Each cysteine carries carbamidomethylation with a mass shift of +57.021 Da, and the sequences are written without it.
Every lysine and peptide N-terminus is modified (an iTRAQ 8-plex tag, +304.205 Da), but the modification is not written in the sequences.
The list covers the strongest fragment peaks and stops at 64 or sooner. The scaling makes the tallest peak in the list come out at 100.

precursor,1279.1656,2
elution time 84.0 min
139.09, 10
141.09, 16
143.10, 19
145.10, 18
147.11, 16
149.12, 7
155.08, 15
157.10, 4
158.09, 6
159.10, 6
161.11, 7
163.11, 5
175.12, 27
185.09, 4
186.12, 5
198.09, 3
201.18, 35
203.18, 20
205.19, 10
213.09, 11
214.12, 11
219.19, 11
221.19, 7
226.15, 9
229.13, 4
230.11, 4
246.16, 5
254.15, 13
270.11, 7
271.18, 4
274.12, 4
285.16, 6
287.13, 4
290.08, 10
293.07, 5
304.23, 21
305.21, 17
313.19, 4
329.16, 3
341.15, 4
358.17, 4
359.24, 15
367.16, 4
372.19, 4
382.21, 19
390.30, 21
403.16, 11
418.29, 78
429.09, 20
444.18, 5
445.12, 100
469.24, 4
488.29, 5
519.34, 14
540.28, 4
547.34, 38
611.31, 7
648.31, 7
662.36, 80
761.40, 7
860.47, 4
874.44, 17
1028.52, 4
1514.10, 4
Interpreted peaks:
- 158.09: y1-NH3
- 175.12: y1
- 229.13: y2-NH3
- 230.11: internal SAA
- 246.16: y2
- 254.15: internal PGV
- 270.11: internal DPG
- 285.16: internal GVQ
- 287.13: internal QSA
- 305.21: cleaved tag
- 313.19: internal VNV
- 358.17: internal QSAA
- 359.24: y3
- 367.16: internal PDPG
- 382.21: internal PGVQ
- 390.30: a1
- 403.16: internal ICE
- 418.29: b1
- 469.24: internal PGVQS
- 488.29: y4
- 519.34: a2
- 540.28: internal PGVQSA
- 547.34: b2
- 648.31: y5
- 662.36: b3
- 761.40: y6
- 860.47: y7
- 874.44: b5
- 1028.52: b7
Proposed peptide: LEDPDPGVQSAAVNVICELAR - high
Mods: only the fixed ones; Elemental formula: C102[13C]7H181N30[15N]O37S; Calculated mass: 2556.3161 Da; Explained intensity: 49%; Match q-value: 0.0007; Protein match: AP-3 complex subunit delta-1 (Ap3d1, F7F0K5); Order taken from the database: P4-D5, P6-G7, V8-N14

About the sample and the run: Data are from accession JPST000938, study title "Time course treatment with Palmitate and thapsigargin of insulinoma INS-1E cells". Taxon: Rattus rattus. The sample: material: INS-1E insulinoma cells; strain: INS-1E. Digestion of the proteins employed trypsin. The spectra come from LTQ Orbitrap Velos, and fragmentation was by HCD.